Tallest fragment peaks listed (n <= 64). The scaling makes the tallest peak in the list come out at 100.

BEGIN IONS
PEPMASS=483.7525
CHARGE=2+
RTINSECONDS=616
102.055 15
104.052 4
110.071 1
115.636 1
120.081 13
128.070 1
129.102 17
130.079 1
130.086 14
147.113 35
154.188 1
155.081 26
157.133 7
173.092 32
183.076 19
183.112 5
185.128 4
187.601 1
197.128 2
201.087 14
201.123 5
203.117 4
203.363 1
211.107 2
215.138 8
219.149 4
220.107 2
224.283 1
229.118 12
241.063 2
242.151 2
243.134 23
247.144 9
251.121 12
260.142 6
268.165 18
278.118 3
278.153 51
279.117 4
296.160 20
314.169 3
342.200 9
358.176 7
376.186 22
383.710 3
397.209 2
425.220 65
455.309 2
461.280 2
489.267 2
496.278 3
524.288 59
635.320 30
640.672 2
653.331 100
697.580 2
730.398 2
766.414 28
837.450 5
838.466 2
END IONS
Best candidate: EAIEVFMK
ID confidence: 99%
PTMs: none | Precursor mass error: +1.3 ppm | Backbone bonds with an ion: 7 of 7 | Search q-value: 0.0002 | Precursor neutral mass: 965.490 Da
Fragment ions:
y1	147.113
y2	278.153
y3	425.220
y4	524.288
y5	653.331
y6	766.414
y6++	383.710
y7	837.450
b2	201.087
b3	314.169
y1-H2O	129.102
y1-NH3	130.086
y2-H2O	260.142
y5-H2O	635.320
b2-H2O	183.076
b3-H2O	296.160
a1	102.055
a2	173.092
int. AI-CO	157.133
int. AI	185.128
int. EV-CO	201.123
int. EV-H2O	211.107
int. IE-CO	215.138
int. VF-CO	219.149
int. EV	229.118
int. IE	243.134
int. VF	247.144
int. FM-CO	251.121
int. FM	279.117
int. IEV	342.200
int. EVF-H2O	358.176
int. EVF	376.186
int. IEVF	489.267
immonium M	104.052
immonium F	120.081

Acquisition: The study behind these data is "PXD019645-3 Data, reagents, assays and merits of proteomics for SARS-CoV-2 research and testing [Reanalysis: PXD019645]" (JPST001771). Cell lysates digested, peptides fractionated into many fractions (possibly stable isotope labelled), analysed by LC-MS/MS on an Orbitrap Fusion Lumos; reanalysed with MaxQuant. Experimental condition: material: cells. Peptides were produced with trypsin as the protease. Spectrometer: Orbitrap Fusion Lumos.